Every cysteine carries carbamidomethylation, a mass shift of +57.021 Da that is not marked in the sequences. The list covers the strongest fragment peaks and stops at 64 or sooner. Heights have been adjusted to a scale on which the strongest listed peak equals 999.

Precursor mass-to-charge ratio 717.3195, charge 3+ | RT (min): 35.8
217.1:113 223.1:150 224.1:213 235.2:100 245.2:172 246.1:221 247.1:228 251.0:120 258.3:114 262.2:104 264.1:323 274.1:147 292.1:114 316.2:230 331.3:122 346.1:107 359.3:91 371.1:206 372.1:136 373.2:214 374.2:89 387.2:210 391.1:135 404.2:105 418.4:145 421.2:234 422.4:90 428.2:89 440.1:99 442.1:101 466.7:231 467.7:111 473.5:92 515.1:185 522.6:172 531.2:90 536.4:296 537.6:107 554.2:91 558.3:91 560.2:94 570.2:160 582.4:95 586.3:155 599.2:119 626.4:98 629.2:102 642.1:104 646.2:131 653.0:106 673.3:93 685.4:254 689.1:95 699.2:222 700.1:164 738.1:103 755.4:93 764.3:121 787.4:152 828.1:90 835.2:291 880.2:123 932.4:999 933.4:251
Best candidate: QYVWNM[Oxidation]DHQPPSDDFVR - firm, 99%
Molecular formula: C95H132N26O30S
Precursor error: +2.0 ppm
Explained intensity: 33%
Protein: Uncharacterized protein YcbJ (ycbJ, P42242)
Protein positions: 113-129
Neutral mass: 2148.937 Da
Residues the ladder does not order: Q1-Y2, N5-D7, H8-Q9, P10-D14, V16-R17
What each peak is: 264.1: a2, 274.1: y2, 292.1: b2, 373.2: b3-H2O, 391.1: b3, 421.2: y3, 422.4: y3 iso1, 466.7: y8++, 560.2: b4-NH3, 599.2: y10++, 673.3: b5-H2O, 787.4: y13++, 880.2: y14++, 932.4: y8, 933.4: y8 iso1

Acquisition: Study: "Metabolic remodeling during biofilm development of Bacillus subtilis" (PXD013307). Sample organism: Bacillus subtilis subsp. subtilis NCIB 3610 = ATCC 6051 = DSM 10. Conditions of this sample: strain: NCIB 3610; material: pellicle biofilm cells; time: 28 h. Proteins were cut into peptides with trypsin. The fragments were produced by HCD. MS2 resolution: low (0.5 m/z tolerance).